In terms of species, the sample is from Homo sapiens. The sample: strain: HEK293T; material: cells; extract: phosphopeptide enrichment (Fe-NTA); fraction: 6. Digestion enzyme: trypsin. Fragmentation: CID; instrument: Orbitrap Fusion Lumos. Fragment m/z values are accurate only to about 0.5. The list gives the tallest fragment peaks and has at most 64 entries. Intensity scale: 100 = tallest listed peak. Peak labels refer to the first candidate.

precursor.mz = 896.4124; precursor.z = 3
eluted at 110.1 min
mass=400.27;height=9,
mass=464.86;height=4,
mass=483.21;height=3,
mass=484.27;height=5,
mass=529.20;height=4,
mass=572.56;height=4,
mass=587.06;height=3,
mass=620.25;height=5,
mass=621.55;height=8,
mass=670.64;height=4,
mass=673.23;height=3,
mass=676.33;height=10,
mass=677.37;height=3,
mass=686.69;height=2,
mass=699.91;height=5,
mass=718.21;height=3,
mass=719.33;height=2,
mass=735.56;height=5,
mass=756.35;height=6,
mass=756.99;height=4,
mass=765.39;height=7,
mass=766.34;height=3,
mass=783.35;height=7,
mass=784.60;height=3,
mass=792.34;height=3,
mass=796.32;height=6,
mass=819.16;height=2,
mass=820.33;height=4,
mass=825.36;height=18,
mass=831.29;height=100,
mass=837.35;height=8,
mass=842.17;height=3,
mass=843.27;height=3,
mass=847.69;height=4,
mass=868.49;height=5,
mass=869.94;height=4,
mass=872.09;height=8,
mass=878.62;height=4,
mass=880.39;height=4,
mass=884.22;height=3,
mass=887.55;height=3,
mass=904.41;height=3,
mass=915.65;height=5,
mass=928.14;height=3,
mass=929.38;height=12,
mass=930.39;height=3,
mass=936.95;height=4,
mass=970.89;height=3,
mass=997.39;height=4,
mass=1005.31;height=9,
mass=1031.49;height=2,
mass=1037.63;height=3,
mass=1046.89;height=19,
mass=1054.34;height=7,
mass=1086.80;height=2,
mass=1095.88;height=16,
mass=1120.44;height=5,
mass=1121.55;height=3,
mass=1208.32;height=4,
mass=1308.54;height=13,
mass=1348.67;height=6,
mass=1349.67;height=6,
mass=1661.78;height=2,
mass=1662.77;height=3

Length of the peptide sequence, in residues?
It contains 20 residues.

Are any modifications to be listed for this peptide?
Yes, the peptide carries a TMT 6/10/11-plex tag on the N-terminus, phosphorylation on S13 and phosphorylation on T17.

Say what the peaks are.
718.21	y(5)
831.29	y(6)
464.86	y(7)++
784.60	y(12)++
529.20	b(3)
676.33	b(4)
904.41	b(6)
1120.44	b(8)
1348.67	b(10)
929.38	b(14)++
483.21	y(4)-H3PO4
620.25	y(5)-H3PO4
621.55	y(10)-H3PO4++
735.56	y(12)-H3PO4++
843.27	y(14)-H3PO4++
1661.78	b(13)-H3PO4
400.27	y(3) or b(2)
1005.31	b(7) or b(16)-H3PO4++
1095.88	b(17)-H3PO4++ or y(18)-H3PO4++
677.37	b(4) 13C
1121.55	b(8) 13C
1349.67	b(10) 13C

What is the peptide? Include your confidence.
[+229.1629]-GLEFPMTDLDMLS[+79.9663]PIHT[+79.9663]PQR
Match probability: 99%

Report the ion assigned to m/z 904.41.
The ion b(6) accounts for m/z 904.41: the first 6 residues (GLEFPM), charge 1+.